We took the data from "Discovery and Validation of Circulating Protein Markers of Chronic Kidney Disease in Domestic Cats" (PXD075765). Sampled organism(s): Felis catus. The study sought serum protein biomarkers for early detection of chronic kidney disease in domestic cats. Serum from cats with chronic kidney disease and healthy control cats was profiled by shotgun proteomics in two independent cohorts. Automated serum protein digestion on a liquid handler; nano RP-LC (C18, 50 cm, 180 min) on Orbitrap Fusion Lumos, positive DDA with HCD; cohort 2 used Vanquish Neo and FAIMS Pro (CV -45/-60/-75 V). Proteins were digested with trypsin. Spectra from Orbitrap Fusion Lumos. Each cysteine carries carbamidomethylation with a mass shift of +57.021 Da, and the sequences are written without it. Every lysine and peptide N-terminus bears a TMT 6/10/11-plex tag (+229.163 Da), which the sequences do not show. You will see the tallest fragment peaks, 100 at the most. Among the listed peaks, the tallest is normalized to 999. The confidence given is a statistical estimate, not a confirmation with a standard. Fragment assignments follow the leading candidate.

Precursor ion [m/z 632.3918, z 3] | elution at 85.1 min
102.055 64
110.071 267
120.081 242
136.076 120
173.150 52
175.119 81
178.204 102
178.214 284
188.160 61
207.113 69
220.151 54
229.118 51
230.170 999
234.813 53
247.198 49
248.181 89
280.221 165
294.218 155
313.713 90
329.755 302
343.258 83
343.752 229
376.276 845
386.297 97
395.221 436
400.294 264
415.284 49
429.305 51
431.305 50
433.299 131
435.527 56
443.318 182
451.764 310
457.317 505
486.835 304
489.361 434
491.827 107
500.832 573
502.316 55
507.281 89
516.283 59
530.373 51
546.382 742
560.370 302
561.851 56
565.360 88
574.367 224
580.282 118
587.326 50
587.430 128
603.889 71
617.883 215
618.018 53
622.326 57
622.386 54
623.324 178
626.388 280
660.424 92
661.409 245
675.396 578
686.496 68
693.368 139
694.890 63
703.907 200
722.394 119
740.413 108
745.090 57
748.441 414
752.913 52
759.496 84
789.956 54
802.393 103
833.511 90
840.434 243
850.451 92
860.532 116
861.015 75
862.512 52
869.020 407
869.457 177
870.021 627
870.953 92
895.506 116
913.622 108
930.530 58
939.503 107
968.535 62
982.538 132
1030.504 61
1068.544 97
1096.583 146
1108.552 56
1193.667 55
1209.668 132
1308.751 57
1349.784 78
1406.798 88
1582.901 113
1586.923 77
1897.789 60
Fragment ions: 376.276 y1; 489.361 y2; 546.382 y3; 661.409 y4; 748.441 y5; 895.506 y6; 982.538 y7; 1096.583 y8; 1209.668 y9; 587.430 b1; 294.218 b1++; 686.496 b2; 343.752 b2++; 400.294 b3++; 913.622 b4; 457.317 b4++; 500.832 b5++; 574.367 b6++; 617.883 b7++; 1349.784 b8; 675.396 b8++; 1406.798 b9; 703.907 b9++; 491.827 b5-H2O++; 565.360 b6-H2O++; 626.388 precursor-H2O+++; 120.081 immonium F; 230.170 intact tag
Peptide: KVLNSFSDGLK
How sure: 0.99
Matched intensity: 49%; Bond coverage: 10 of 10; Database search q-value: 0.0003; Residues the ladder does not order: none